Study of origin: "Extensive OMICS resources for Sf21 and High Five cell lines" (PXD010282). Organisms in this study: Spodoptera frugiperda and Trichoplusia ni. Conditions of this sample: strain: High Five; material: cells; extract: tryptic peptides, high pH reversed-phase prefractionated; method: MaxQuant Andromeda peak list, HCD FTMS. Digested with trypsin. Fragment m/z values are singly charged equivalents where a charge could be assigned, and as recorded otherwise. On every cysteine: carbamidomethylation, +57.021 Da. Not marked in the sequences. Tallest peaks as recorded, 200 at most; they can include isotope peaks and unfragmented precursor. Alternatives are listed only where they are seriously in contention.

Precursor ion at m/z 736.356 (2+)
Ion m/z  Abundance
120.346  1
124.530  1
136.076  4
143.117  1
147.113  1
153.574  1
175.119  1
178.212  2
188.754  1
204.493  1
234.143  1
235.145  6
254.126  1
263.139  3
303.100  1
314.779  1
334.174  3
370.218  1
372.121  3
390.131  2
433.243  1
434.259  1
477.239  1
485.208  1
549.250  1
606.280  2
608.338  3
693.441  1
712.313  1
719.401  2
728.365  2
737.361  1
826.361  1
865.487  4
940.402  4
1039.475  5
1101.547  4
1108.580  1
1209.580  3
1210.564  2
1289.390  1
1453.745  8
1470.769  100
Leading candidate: YVAVVNNYGDTEK
Probability: 0.90
Could also be: none
Mods: none | Explained intensity: 18% | Backbone bonds with an ion: 8 of 12 | Organism: Trichoplusia ni | Residues whose order the peaks leave open: Y1-V2, G9-E12
Fragment assignments:
- a2, 235.145
- y9, 1039.475
- y8, 940.402
- immonium Y, 136.076
- b2, 263.139
- y11, 1209.580
- b3, 334.174
- y6, 712.313
- y5, 549.250
- y7, 826.361
- b4, 433.243
- y1, 147.113